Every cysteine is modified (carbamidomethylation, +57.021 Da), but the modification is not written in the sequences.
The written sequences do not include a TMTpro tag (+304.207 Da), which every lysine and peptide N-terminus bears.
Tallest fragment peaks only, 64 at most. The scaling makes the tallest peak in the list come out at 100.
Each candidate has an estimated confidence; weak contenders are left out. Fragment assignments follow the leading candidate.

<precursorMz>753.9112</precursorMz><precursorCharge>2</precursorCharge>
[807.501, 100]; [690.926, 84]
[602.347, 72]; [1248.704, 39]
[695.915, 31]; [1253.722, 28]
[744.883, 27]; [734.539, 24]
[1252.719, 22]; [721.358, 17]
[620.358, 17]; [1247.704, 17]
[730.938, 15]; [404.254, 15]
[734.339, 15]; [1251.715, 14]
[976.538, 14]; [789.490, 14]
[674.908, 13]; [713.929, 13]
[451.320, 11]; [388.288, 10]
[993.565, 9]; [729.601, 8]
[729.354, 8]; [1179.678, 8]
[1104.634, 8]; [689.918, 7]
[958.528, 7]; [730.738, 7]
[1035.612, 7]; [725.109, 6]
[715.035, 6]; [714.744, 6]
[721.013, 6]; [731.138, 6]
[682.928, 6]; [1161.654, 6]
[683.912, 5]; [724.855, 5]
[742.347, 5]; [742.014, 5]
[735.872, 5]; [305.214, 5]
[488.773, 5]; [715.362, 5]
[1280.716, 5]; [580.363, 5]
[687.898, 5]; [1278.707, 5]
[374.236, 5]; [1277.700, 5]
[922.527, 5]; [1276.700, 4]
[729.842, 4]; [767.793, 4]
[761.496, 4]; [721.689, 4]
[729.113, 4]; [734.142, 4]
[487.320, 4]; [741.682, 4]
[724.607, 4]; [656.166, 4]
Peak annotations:
- 305.214: tag ion
- 404.254: y4²⁺
- 451.320: y1
- 487.320: b2-H3PO4
- 580.363: y2
- 602.347: b3-H3PO4
- 789.490: y4-H2O
- 807.501: y4
- 922.527: y5
- 958.528: b6-H3PO4
- 1035.612: y6
Shortlist:
* S[Phospho]LDAREK [95%]
Mass error: -1.4 ppm | Bond coverage: 5 of 6 | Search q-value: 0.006 | Protein: Bcl-2-associated transcription factor 1 (Bclaf1, Q8K019) | Precursor neutral mass: 1505.808 Da | Stretches of unproven order: A4-R5

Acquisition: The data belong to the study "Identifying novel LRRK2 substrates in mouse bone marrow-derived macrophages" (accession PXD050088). Sampled organism(s): Mus musculus. Sample details: material: bone marrow-derived macrophages. Protein cleavage by trypsin. Peptides were fragmented with CID and the spectra were recorded on Orbitrap Eclipse.